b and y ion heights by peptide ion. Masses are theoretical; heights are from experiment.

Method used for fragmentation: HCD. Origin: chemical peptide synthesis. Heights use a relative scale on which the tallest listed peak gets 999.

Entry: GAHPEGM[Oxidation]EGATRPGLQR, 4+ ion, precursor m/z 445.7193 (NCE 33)
129.066 : 38 [b(2)]
175.119 : 97 [y(1)]
266.125 : 249 [b(3)]
275.124 : 21 [b(6)^2]
285.672 : 27 [y(5)^2]
348.642 : 51 [b(7)^2]
363.722 : 52 [y(6)^2]
413.163 : 28 [b(8)^2]
414.246 : 283 [y(7)^2]
430.219 : 53 [y(12)^3]
449.764 : 379 [y(8)^2]
473.283 : 23 [y(4)]
478.275 : 999 [y(9)^2]
492.220 : 52 [b(5)]
542.797 : 658 [y(10)^2]
549.242 : 376 [b(6)]
570.336 : 233 [y(5)]
696.277 : 110 [b(7)]

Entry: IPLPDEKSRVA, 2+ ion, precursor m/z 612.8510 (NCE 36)
211.144 : 362 [b(2)]
324.228 : 33 [b(3)]
345.201 : 19 [y(6)^2]
402.714 : 30 [y(7)^2]
432.257 : 55 [y(4)]
451.241 : 500 [y(8)^2]
507.783 : 66 [y(9)^2]
556.309 : 77 [y(10)^2]
560.352 : 87 [y(5)]
689.394 : 238 [y(6)]
804.421 : 138 [y(7)]
901.474 : 999 [y(8)]
1014.558 : 192 [y(9)]
1111.611 : 108 [y(10)]

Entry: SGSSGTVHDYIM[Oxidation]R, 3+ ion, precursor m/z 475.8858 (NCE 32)
145.061 : 999 [b(2)]
175.119 : 417 [y(1)]
232.093 : 211 [b(3)]
322.154 : 72 [y(2)]
425.697 : 873 [y(6)^2]
435.238 : 86 [y(3)]
475.232 : 400 [y(7)^2]
525.755 : 172 [y(8)^2]
554.266 : 683 [y(9)^2]
597.782 : 664 [y(10)^2]
598.302 : 850 [y(4)]
641.298 : 438 [y(11)^2]
669.809 : 375 [y(12)^2]
713.321 : 724 [b(8)]
713.329 : 724 [y(5)]
850.388 : 669 [y(6)]

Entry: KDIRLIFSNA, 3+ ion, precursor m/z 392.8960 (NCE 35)
204.098 : 24 [y(2)]
244.129 : 74 [b(2)]
257.161 : 70 [b(4)^2]
313.703 : 233 [b(5)^2]
357.213 : 53 [b(3)]
370.245 : 999 [b(6)^2]
443.779 : 369 [b(7)^2]
487.295 : 146 [b(8)^2]
513.314 : 94 [b(4)]
544.317 : 15 [b(9)^2]
626.398 : 149 [b(5)]
739.482 : 244 [b(6)]
886.551 : 55 [b(7)]
973.583 : 22 [b(8)]

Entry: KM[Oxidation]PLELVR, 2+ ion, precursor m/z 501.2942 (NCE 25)
175.119 : 51 [y(1)]
274.187 : 7 [y(2)]
276.138 : 273 [b(2)]
363.729 : 54 [y(6)^2]
387.271 : 37 [y(3)]
437.247 : 194 [y(7)^2]
516.314 : 35 [y(4)]
615.317 : 15 [b(5)]
629.398 : 18 [y(5)]
726.451 : 999 [y(6)]
728.401 : 10 [b(6)]
827.470 : 18 [b(7)]
873.486 : 166 [y(7)]

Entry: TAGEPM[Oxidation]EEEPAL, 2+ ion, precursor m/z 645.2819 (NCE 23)
132.102 : 174 [y(1)]
173.092 : 33 [b(2)]
203.139 : 54 [y(2)]
230.114 : 26 [b(3)]
300.192 : 945 [y(3)]
359.156 : 228 [b(4)]
429.234 : 66 [y(4)]
558.277 : 24 [y(5)]
603.244 : 85 [b(6)]
687.320 : 46 [y(6)]
732.287 : 100 [b(7)]
861.329 : 162 [b(8)]
931.408 : 183 [y(8)]
990.372 : 999 [b(9)]
1060.450 : 14 [y(9)]
1158.462 : 315 [b(11)]

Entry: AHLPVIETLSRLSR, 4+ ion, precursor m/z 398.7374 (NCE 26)
175.119 : 28 [y(1)]
209.103 : 100 [b(2)]
244.489 : 2 [y(6)^3]
262.151 : 10 [y(2)]
266.172 : 11 [y(4)^2]
309.688 : 81 [y(5)^2]
322.187 : 299 [b(3)]
358.880 : 11 [y(9)^3]
366.230 : 91 [y(6)^2]
375.235 : 13 [y(3)]
416.754 : 453 [y(7)^2]
419.240 : 56 [b(4)]
473.277 : 40 [b(13)^3]
481.275 : 999 [y(8)^2]
518.309 : 397 [b(5)]
537.817 : 383 [y(9)^2]
587.351 : 9 [y(10)^2]
631.393 : 55 [b(6)]
760.435 : 8 [b(7)]

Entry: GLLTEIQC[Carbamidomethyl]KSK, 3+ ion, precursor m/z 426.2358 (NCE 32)
147.113 : 150 [y(1)]
171.113 : 536 [b(2)]
234.145 : 166 [y(2)]
362.240 : 183 [y(3)]
382.210 : 193 [y(6)^2]
446.731 : 148 [y(7)^2]
497.255 : 626 [y(8)^2]
522.270 : 466 [y(4)]
553.797 : 205 [y(9)^2]
565.797 : 313 [b(10)^2]
650.329 : 501 [y(5)]
763.413 : 999 [y(6)]
892.456 : 444 [y(7)]
993.503 : 278 [y(8)]

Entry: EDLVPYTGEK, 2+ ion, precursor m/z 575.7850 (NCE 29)
147.113 : 8 [y(1)]
245.077 : 205 [b(2)]
276.155 : 2 [y(2)]
333.177 : 33 [y(3)]
347.674 : 64 [y(6)^2]
358.161 : 217 [b(3)]
397.208 : 5 [y(7)^2]
434.225 : 74 [y(4)]
457.229 : 18 [b(4)]
597.288 : 38 [y(5)]
694.341 : 999 [y(6)]
793.409 : 106 [y(7)]
906.493 : 46 [y(8)]
1021.520 : 11 [y(9)]

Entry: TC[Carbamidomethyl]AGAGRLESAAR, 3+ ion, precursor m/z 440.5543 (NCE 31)
175.119 : 56 [y(1)]
262.086 : 78 [b(2)]
333.123 : 12 [b(3)]
404.225 : 31 [y(4)]
430.241 : 47 [y(8)^2]
465.759 : 52 [y(9)^2]
494.270 : 409 [y(10)^2]
529.789 : 999 [y(11)^2]
609.804 : 173 [y(12)^2]
646.352 : 20 [y(6)]

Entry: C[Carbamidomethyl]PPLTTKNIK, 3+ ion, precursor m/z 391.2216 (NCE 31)
147.113 : 902 [y(1)]
258.091 : 91 [b(2)]
260.197 : 293 [y(2)]
302.195 : 75 [y(5)^2]
352.719 : 79 [y(6)^2]
355.143 : 424 [b(3)]
374.240 : 392 [y(3)]
409.261 : 127 [y(7)^2]
457.787 : 999 [y(8)^2]
468.228 : 151 [b(4)]
502.335 : 251 [y(4)]
506.314 : 571 [y(9)^2]
569.275 : 71 [b(5)]
603.382 : 358 [y(5)]
704.430 : 965 [y(6)]
817.514 : 375 [y(7)]
914.567 : 243 [y(8)]

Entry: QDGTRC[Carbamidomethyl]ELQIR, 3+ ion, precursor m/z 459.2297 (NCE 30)
175.119 : 431 [y(1)]
288.203 : 283 [y(2)]
416.262 : 604 [y(3)]
487.764 : 188 [y(7)^2]
529.346 : 287 [y(4)]
538.287 : 56 [y(8)^2]
566.798 : 999 [y(9)^2]
624.312 : 428 [y(10)^2]
818.419 : 129 [y(6)]

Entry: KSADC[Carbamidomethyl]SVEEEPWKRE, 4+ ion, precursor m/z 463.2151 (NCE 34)
148.060 : 196 [y(1)]
216.134 : 33 [b(2)]
281.618 : 29 [b(5)^2]
287.171 : 71 [b(3)]
304.162 : 174 [y(2)]
309.672 : 12 [y(4)^2]
325.134 : 11 [b(6)^2]
358.198 : 620 [y(5)^2]
402.198 : 349 [b(4)]
422.719 : 116 [y(6)^2]
432.257 : 164 [y(3)]
487.241 : 237 [y(7)^2]
551.762 : 999 [y(8)^2]
562.229 : 164 [b(5)]
601.296 : 347 [y(9)^2]
618.336 : 146 [y(4)]
644.812 : 148 [y(10)^2]
649.261 : 275 [b(6)]
715.389 : 677 [y(5)]
748.329 : 20 [b(7)]
844.431 : 127 [y(6)]
973.474 : 97 [y(7)]
1102.516 : 42 [y(8)]

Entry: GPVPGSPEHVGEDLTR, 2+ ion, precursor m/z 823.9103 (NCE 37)
155.081 : 999 [b(2)]
175.119 : 195 [y(1)]
254.150 : 99 [b(3)]
276.167 : 40 [y(2)]
389.251 : 470 [y(3)]
463.738 : 360 [y(8)^2]
504.278 : 164 [y(4)]
576.786 : 352 [y(10)^2]
620.302 : 171 [y(11)^2]
633.320 : 44 [y(5)]
648.813 : 88 [y(12)^2]
690.342 : 857 [y(6)]
697.339 : 644 [y(13)^2]
789.410 : 545 [y(7)]
926.469 : 491 [y(8)]
1055.512 : 147 [y(9)]
1152.564 : 563 [y(10)]
1239.596 : 53 [y(11)]
1296.618 : 249 [y(12)]
1393.671 : 720 [y(13)]
1492.739 : 72 [y(14)]